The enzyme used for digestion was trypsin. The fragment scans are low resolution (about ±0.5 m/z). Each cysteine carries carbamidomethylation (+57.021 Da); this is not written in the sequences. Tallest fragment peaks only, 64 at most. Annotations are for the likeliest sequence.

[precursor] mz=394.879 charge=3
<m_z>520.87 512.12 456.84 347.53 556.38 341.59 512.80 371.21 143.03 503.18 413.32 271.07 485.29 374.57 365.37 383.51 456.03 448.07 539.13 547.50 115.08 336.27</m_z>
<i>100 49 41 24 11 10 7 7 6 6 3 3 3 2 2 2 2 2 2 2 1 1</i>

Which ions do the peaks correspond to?
ion	m/z
y9^2+	520.87
y8^2+	456.84
y10^2+	556.38
y9-H2O^3+ or b7-NH3^2+	341.59
y10^3+	371.21
b2	143.03
y7^2+	413.32
b3	271.07
y4	485.29

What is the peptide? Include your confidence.
AAQSNLIHSNK
Probability: 99%
Also possible: none